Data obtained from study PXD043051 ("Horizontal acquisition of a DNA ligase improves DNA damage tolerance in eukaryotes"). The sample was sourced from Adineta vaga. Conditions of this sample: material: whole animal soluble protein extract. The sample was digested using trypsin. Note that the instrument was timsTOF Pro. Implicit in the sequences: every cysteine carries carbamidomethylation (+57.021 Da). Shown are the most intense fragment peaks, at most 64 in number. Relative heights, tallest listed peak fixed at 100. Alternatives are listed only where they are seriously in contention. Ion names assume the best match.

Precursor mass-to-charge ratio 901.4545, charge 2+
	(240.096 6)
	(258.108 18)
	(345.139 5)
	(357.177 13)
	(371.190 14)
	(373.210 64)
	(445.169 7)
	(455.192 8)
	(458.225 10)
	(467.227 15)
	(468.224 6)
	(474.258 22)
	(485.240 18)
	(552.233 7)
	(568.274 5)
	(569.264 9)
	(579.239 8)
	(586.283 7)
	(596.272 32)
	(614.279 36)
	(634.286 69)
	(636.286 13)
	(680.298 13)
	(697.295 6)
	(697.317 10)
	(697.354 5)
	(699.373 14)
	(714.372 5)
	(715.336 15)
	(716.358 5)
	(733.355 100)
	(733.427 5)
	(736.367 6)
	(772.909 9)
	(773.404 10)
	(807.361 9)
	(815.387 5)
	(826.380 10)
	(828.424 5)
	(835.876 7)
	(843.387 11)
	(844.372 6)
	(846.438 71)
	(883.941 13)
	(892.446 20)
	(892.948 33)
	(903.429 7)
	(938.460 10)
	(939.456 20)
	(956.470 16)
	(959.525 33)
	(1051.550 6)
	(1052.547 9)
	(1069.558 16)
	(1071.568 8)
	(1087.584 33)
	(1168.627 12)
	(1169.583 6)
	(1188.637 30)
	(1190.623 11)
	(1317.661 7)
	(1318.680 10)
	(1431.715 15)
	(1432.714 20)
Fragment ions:
240.096  b2-H2O
258.108  b2
345.139  NET internal
357.177  INE internal
371.190  b3
373.210  y3
458.225  INET internal
467.227  b4-H2O
474.258  y4
485.240  b4
586.283  a5
596.272  b5-H2O
614.279  b5
634.286  y5
697.317  b6-H2O
715.336  b6
716.358  y12(2+)
733.355  y6
772.909  y13(2+)
773.404  y13(2+) M+1
815.387  a7
828.424  y7-H2O
843.387  b7
846.438  y7
892.446  parent-H2O(2+)
892.948  parent-NH3(2+)
938.460  b8-H2O
939.456  b8-NH3
956.470  b8
959.525  y8
1051.550  b9-H2O
1069.558  b9
1087.584  y9
1168.627  b10
1188.637  y10
1317.661  y11
1431.715  y12
1432.714  y12 M+1
Proposed sequence: EQINETQLIVCTPEK - secure, 99%
Modifications: only the fixed ones | Monoisotopic mass: 1800.8928 Da | Matched intensity: 80% | Backbone bonds with an ion: 11 of 14 | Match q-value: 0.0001 | Order taken from the database: E1-Q2, P13-K15